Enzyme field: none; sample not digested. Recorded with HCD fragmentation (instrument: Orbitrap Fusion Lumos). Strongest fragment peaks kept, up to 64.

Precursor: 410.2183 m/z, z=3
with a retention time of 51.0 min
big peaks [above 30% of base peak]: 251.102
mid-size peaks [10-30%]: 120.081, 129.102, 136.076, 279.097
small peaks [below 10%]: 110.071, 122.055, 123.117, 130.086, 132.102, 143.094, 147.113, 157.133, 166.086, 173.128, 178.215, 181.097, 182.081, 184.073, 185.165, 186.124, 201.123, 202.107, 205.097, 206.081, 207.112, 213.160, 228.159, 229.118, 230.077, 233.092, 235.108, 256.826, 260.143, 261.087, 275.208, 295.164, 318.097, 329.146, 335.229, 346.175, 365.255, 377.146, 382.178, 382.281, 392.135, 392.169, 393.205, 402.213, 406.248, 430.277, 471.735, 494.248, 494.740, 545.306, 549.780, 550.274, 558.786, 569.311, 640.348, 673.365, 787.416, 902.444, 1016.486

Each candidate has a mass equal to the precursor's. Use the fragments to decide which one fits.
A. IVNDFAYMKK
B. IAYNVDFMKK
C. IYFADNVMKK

A
Match counts for b and y ions: 9 for A, 3 for B and 3 for C.

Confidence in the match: very strong
Labelled peaks: 147.113 is y1 +K | 275.208 is y2 +K | 406.248 is y3 +M | 569.311 is y4 +Y | 640.348 is y5 +A | 787.416 is y6 +F | 902.444 is y7 +D | 1016.486 is y8 +N | 213.160 is b2 +IV | 129.102 is y1-H2O | 130.086 is y1-NH3 | 185.165 is a2 | 329.146 is VND internal | 377.146 is NDF internal | 382.178 is FAY internal | 120.081 is immonium F | 136.076 is immonium Y